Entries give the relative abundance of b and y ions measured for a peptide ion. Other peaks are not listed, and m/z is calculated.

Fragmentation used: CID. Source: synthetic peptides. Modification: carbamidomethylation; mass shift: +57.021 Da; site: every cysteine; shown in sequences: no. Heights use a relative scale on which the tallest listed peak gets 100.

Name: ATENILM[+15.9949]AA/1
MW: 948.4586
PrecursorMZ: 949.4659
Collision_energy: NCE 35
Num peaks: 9
421.212 9 y4
529.262 11 b5
534.296 3 y5
642.346 24 b6
648.339 6 y6
777.381 5 y7
789.381 56 b7
860.418 100 b8
878.429 2 y8

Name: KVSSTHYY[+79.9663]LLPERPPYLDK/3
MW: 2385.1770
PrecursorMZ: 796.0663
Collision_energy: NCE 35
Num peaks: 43
262.140 5 y2
315.203 3 b3
320.674 2 b6++
366.700 1 y6++
375.224 3 y3
402.235 3 b4
444.751 11 y7++
503.282 4 b5
509.272 6 y8++
523.721 29 b8++
538.287 3 y4
557.798 51 y9++
580.263 48 b9++
614.340 17 y10++
635.340 2 y5
636.805 21 b10++
640.341 7 b6
670.882 5 y11++
685.331 3 b11++
732.393 27 y6
749.853 6 b12++
803.405 4 b7
827.903 22 b13++
873.929 4 y13++
876.429 4 b14++
888.494 5 y7
924.956 1 b15++
942.458 14 y14++
992.982 6 y15++
1006.487 11 b16++
1017.536 5 y8
1036.498 9 y16++
1046.434 13 b8
1063.030 34 b17++
1080.014 54 y17++
1114.589 100 y9
1120.543 18 b18++
1129.548 13 y18++
1159.518 12 b9
1227.673 8 y10
1272.602 23 b10
1340.757 3 y11
1498.698 1 b12

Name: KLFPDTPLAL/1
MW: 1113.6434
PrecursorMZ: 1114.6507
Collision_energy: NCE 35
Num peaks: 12
389.255 3 b3
413.276 14 y4
486.307 3 b4
514.324 11 y5
601.334 33 b5
702.382 58 b6
726.403 58 y7
799.435 3 b7
873.472 55 y8
912.519 21 b8
983.556 100 b9
986.556 10 y9

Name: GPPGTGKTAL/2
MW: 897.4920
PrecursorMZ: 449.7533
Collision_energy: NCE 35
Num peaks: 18
132.102 2 y1
155.081 22 b2
203.139 2 y2
252.134 6 b3
304.187 1 y3
309.156 4 b4
372.716 35 y8++
384.206 9 b9++
410.203 10 b5
421.243 5 y9++
432.282 6 y4
489.303 15 y5
590.351 7 y6
595.320 4 b7
647.372 16 y7
696.367 3 b8
744.425 100 y8
767.405 14 b9